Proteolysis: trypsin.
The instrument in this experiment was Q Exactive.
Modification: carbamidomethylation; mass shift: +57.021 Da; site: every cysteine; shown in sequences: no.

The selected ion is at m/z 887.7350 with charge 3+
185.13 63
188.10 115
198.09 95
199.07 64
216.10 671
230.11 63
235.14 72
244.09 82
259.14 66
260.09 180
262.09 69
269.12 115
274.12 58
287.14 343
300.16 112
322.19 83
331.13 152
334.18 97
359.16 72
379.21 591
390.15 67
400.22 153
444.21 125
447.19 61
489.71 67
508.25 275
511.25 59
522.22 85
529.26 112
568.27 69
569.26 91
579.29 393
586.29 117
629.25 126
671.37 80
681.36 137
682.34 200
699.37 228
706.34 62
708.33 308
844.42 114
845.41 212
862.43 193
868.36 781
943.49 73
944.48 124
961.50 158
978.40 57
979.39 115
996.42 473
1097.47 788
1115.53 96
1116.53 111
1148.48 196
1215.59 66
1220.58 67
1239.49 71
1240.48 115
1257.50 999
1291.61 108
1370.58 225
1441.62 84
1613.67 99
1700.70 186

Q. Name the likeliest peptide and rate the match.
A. NTALEGLYVSGDALCTQCEAEGFR
Certainty: firm

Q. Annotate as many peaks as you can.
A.
- 185.13: AL internal
- 188.10: a2
- 198.09: b2-18
- 199.07: b2-17
- 216.10: b2
- 230.11: TQ internal
- 244.09: GDA internal
- 259.14: a3
- 260.09: SGD internal
- 262.09: CT internal
- 269.12: b3-18
- 274.12: LC internal
- 287.14: b3
- 300.16: LEG internal
- 322.19: y2
- 331.13: SGDA internal
- 334.18: GLY internal
- 359.16: VSGD internal
- 379.21: y3
- 390.15: CTQ internal
- 400.22: b4
- 489.71: y8-18^2
- 508.25: y4
- 511.25: b5-18
- 529.26: b5
- 568.27: b6-18
- 569.26: b6-17
- 579.29: y5
- 586.29: b6
- 629.25: y10^2
- 671.37: a7
- 681.36: b7-18
- 682.34: b7-17
- 699.37: b7
- 708.33: y6
- 844.42: b8-18
- 845.41: b8-17
- 862.43: b8
- 868.36: y7
- 943.49: b9-18
- 944.48: b9-17
- 961.50: b9
- 978.40: y8-18
- 979.39: y8-17
- 996.42: y8
- 1097.47: y9
- 1220.58: b12
- 1239.49: y10-18
- 1240.48: y10-17
- 1257.50: y10
- 1291.61: b13
- 1370.58: y11
- 1441.62: y12
- 1613.67: y14
- 1700.70: y15

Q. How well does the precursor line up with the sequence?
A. m/z (calc) = 887.7355; error = -0.6 ppm.

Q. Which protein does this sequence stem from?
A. Aminopeptidase N (pepN, A0A6L9JHA6), residues 103 to 126.

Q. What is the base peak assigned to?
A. m/z 1257.50 is identified as y10, representing the last 10 residues (CTQCEAEGFR), charge 1+.